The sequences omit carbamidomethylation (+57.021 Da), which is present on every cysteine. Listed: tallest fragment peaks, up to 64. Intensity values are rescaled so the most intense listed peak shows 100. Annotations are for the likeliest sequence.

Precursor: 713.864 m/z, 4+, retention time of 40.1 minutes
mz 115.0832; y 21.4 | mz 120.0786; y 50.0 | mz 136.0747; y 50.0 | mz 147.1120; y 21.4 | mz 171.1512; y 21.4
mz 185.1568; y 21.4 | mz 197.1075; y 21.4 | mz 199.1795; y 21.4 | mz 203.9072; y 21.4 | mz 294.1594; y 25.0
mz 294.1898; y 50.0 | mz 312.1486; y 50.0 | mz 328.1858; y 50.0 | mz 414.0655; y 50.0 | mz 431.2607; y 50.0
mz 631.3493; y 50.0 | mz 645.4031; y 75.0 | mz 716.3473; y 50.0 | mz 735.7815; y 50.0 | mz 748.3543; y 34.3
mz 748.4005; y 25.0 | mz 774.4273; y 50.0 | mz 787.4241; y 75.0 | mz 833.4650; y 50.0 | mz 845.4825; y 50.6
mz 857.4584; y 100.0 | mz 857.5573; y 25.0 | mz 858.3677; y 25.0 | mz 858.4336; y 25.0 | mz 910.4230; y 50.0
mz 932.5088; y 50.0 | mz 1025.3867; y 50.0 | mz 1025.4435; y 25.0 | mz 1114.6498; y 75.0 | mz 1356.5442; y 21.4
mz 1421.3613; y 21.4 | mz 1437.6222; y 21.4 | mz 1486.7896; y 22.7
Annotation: 147.1120 (y1); 431.2607 (y4); 645.4031 (y6); 774.4273 (y7); 845.4825 (y8); 932.5088 (y9); 1486.7896 (y14); 328.1858 (b3); 748.4005 (b7); 115.0832 (y2-NH3++); 120.0786 (immonium F); 136.0747 (immonium Y)
Possible sequences:
  IVDISYGGENGFNQAIELSAETLANVK (prob. 0.90)
Chemical formula: C125H198N32O44
Observed mass: 2851.427 Da

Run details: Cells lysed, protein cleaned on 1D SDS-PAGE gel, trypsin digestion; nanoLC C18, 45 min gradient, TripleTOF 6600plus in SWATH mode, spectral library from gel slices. Conditions of this sample: organism: Schwanniomyces etchellsii; strain: CECT 11406; material: yeast cells. Protein digestion was performed with trypsin. Spectra were acquired on TripleTOF 6600+.